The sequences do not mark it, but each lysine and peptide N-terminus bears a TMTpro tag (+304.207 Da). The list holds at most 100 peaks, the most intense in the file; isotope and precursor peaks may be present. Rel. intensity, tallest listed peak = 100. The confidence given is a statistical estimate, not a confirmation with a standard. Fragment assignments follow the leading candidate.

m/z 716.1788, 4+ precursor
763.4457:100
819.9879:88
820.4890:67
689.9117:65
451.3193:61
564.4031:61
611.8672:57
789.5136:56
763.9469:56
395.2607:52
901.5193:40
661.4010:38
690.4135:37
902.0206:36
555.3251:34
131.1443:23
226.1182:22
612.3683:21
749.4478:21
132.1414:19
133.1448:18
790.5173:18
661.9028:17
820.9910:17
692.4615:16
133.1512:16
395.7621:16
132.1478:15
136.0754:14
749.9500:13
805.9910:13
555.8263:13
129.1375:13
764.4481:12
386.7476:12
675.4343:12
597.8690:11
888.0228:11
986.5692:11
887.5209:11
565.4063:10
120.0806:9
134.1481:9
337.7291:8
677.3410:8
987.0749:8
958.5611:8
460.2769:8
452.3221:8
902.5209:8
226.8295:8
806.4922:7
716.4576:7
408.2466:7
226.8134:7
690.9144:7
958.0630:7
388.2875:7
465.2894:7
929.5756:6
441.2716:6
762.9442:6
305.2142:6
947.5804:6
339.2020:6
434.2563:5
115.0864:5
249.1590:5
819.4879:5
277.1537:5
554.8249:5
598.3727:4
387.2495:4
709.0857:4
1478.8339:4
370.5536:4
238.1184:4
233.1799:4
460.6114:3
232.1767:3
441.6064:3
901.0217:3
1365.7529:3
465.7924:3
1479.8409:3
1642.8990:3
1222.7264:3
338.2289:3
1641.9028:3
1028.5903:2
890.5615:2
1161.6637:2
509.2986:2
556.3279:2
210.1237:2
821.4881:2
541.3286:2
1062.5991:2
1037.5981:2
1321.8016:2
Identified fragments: 451.3193: y(1) +K, 564.4031: y(2) +L, 692.4615: y(3) +Q, 789.5136: y(4) +P, 395.2607: y(4)^2+, 890.5615: y(5) +T, 947.5804: y(6) +G, 434.2563: b(1) +E, 677.3410: b(3) +QD, 555.3251: b(4)^2+ +K, 1222.7264: b(5) +I, 611.8672: b(5)^2+, 1321.8016: b(6) +V, 661.4010: b(6)^2+, 689.9117: b(7)^2+ +G, 763.4457: b(8)^2+ +F, 819.9879: b(9)^2+ +L, 901.5193: b(10)^2+ +Y, 958.0630: b(11)^2+ +L, 986.5692: b(12)^2+ +G, 675.4343: y(3)-NH3, 386.7476: y(4)-NH3^2+, 929.5756: y(6)-H2O, 465.2894: y(6)-H2O^2+, 1028.5903: b(13)-NH3^2+, 226.1182: internal PQ, 249.1590: internal LY-CO, 277.1537: internal LY, 339.2020: internal PQL, 120.0806: immonium F, 136.0754: immonium Y, 305.2142: intact tag, 129.1375: reporter, 131.1443: reporter, 132.1414: reporter, 132.1478: reporter, 133.1448: reporter, 133.1512: reporter, 134.1481: reporter, 387.2495: y(4)-NH3^2+ isotope, 395.7621: y(4)^2+ isotope, 452.3221: y(1) isotope, 465.7924: y(6)-H2O^2+ isotope, 555.8263: b(4)^2+ isotope, 556.3279: b(4)^2+ 2nd isotope, 565.4063: y(2) isotope, 612.3683: b(5)^2+ isotope, 661.9028: b(6)^2+ isotope, 690.4135: b(7)^2+ isotope, 690.9144: b(7)^2+ 2nd isotope, 763.9469: b(8)^2+ isotope, 764.4481: b(8)^2+ 2nd isotope, 790.5173: y(4) isotope, 820.4890: b(9)^2+ isotope, 820.9910: b(9)^2+ 2nd isotope, 821.4881: b(9)^2+ 3rd isotope, 902.0206: b(10)^2+ isotope, 902.5209: b(10)^2+ 2nd isotope, 958.5611: b(11)^2+ isotope, 987.0749: b(12)^2+ isotope
Proposed peptide: EQDKIVGFLYLGTPQLK (99%)
Modified residues: only the fixed ones
Precursor mass error: -0.8 ppm
Explained intensity: 85%
Bond coverage: 15 of 16
Residues whose order the peaks leave open: Q2-D3

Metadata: The peptides result from digestion with trypsin. Note that the instrument was Orbitrap Fusion Lumos.